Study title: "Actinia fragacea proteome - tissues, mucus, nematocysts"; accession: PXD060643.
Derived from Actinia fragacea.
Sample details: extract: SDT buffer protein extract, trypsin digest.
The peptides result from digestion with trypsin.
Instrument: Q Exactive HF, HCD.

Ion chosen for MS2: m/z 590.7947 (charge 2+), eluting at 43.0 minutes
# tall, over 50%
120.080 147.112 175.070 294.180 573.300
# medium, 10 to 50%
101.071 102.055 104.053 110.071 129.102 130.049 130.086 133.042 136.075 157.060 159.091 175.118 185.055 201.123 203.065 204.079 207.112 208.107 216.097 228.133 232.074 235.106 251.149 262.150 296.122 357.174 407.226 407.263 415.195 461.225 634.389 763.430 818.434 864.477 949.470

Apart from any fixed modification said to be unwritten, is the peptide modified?
No, nothing to report.

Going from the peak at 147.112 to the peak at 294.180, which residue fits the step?
The separation is 147.068, consistent with phenylalanine (F) at residue mass 147.068.

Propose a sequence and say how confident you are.
DSNTENLIFK (very strong)

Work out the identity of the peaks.
102.055 = immonium E; 120.080 = immonium F; 129.102 = y1-H2O; 130.086 = y1-NH3; 147.112 = y1; 175.070 = a2; 185.055 = b2-H2O; 203.065 = b2; 294.180 = y2; 357.174 = int ENL; 407.263 = y3; 634.389 = y5; 763.430 = y6; 864.477 = y7

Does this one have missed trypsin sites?
No site was missed.

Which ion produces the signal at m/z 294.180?
Ion: y2. m/z: 294.180. Corresponds to the last 2 residues (FK), charge 1+.